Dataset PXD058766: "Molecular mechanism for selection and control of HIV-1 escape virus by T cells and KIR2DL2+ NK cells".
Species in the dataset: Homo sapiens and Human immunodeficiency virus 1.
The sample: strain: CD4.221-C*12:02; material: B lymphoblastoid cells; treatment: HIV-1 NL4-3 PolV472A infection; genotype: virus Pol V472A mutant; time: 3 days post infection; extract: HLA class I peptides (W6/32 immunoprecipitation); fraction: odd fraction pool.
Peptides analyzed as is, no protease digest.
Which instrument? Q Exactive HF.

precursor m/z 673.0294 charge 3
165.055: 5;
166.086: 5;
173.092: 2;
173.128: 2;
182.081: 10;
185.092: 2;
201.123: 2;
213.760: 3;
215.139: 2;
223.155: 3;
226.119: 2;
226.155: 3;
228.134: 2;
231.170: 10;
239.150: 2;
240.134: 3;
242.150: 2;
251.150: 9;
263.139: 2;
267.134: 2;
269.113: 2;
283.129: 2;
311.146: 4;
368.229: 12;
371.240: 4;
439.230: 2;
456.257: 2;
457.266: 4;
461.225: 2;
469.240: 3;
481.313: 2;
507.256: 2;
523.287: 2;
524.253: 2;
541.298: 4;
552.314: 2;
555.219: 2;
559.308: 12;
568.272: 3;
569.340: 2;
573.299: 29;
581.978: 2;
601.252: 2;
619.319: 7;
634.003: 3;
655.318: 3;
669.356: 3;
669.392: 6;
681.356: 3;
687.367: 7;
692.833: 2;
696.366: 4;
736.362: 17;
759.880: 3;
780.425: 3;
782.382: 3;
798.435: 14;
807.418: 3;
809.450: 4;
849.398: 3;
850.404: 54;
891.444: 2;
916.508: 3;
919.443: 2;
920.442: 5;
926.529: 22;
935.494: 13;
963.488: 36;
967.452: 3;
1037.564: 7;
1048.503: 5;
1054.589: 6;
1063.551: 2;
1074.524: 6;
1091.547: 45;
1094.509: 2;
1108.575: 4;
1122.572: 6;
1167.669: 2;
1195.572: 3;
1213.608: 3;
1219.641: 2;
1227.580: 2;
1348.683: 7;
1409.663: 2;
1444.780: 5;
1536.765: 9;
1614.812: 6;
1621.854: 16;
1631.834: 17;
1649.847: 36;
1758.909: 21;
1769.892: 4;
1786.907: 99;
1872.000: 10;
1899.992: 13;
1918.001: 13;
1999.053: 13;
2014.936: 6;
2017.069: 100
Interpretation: RTLSDYNIQKESTLHLV
Confidence: very strong, 99%
Modifications: none
Molecular formula: C88H145N25O29
Precursor error: +1.2 ppm
Explained intensity: 75%
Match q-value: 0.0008
Order not fixed by the main ion series: R1-L3, S4-D5, S12-T13
Marked peaks:
| m/z | ion |
|---|---|
| 173.13 | int LS-CO |
| 201.12 | int LS |
| 215.14 | int TL |
| 223.16 | int LH-CO |
| 228.13 | int NI |
| 231.17 | y2+ |
| 242.15 | int IQ |
| 251.15 | int LH |
| 368.23 | y3+ |
| 371.24 | b3+ |
| 439.23 | int STLH |
| 481.31 | y4+ |
| 573.30 | b5+ |
| 669.39 | y6+ |
| 736.36 | b6+ |
| 759.88 | b13-H2O++ |
| 780.43 | y7-H2O+ |
| 798.44 | y7+ |
| 850.40 | b7+ |
| 926.53 | y8+ |
| 935.49 | a8+ |
| 963.49 | b8+ |
| 1037.56 | y9-NH3+ |
| 1054.59 | y9+ |
| 1063.55 | a9+ |
| 1074.52 | b9-NH3+ |
| 1091.55 | b9+ |
| 1167.67 | y10+ |
| 1219.64 | b10+ |
| 1348.68 | b11+ |
| 1444.78 | y12+ |
| 1536.77 | b13+ |
| 1621.85 | a14+ |
| 1631.83 | b14-H2O+ |
| 1649.85 | b14+ |
| 1758.91 | a15+ |
| 1769.89 | b15-NH3+ |
| 1786.91 | b15+ |
| 1872.00 | a16+ |
| 1899.99 | b16+ |
| 2017.07 | parent+ |